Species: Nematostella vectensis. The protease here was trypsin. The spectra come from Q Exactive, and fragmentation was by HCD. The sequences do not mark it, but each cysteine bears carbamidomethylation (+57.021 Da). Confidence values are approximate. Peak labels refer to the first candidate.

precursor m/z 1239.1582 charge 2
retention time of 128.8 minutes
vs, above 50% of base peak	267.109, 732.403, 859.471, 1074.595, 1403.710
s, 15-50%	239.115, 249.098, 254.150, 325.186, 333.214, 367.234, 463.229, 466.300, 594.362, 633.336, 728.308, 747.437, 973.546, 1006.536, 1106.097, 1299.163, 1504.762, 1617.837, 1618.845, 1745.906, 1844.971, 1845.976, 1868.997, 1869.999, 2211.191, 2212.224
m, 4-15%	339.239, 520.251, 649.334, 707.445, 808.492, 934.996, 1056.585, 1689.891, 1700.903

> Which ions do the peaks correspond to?
333.214 y3 +SVK, 649.334 y6 +NMA, 859.471 y8 +PL, 1006.536 y9 +F, 1403.710 y12 +PWN, 1504.762 y13 +T, 1617.837 y14 +I, 1745.906 y16 +GA, 1844.971 y17 +V, 2211.191 y21, 1106.097 y21++, 267.109 b2 +HE, 463.229 b4 +PV, 520.251 b5 +G, 633.336 b6 +L, 732.403 b7 +V, 973.546 b10 +GAI, 1074.595 b11 +T, 1618.845 b15, 249.098 b2-H2O, 1056.585 b11-H2O, 239.115 a2, 254.150 internal PVG, 325.186 internal PLN, 367.234 internal PVGL, 466.300 internal PVGLV, 1845.976 y17 M+1

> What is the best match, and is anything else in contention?
HEPVGLVGAITPWNFPLNMASVK (prob. 0.99)

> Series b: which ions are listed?
b2, b4, b5, b6, b7, b10, b11 and b15.

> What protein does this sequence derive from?
Aldehyde dehydrogenase domain-containing protein (NEMVEDRAFT_v1g181421, A7RSB4), residues 151 to 173.